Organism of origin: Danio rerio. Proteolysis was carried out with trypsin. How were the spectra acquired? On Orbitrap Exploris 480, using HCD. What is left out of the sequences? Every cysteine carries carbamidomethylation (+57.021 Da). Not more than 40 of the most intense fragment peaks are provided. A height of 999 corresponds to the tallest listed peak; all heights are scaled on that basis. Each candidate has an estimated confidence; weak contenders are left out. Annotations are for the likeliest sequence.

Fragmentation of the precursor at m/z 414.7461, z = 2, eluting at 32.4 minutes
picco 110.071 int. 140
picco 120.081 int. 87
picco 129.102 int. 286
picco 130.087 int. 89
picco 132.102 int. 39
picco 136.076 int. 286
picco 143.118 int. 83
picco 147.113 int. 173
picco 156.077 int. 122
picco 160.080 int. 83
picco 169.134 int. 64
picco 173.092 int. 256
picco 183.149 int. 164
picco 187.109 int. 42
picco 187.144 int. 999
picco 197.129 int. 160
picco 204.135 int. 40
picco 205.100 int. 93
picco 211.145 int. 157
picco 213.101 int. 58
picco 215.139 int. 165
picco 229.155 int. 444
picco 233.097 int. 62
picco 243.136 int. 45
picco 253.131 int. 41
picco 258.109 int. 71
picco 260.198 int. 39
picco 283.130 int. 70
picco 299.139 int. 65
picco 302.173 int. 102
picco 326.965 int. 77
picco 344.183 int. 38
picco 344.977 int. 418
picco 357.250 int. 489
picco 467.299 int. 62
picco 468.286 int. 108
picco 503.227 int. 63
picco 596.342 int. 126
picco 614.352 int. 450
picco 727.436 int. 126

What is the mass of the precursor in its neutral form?
Neutral mass = 2 × (m/z − 1.00728) = 827.478 Da.

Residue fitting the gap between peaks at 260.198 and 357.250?
The observed gap, 97.052, agrees with the residue mass of proline (P), 97.053.

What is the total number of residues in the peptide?
Peptide length = 7 residues.

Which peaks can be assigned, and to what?
147.11: y1
260.20: y2
357.25: y3
614.35: y5
727.44: y6
215.14: b2
344.18: b3
129.10: y1-H2O
130.09: y1-NH3
467.30: y4-H2O
468.29: y4-NH3
596.34: y5-H2O
197.13: b2-H2O
187.14: a2
183.15: internal-PL-CO
211.15: internal-PL
243.14: internal-LE
258.11: internal-EQ

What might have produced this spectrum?
* TLEQPLK (0.99)

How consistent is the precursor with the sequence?
The error is +2.9 ppm relative to the theoretical m/z of 414.7449.

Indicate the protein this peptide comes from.
Uncharacterized protein LOC100101650 precursor (a2m3b, F1QIP9), residues 484 to 490.

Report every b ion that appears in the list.
b2 and b3.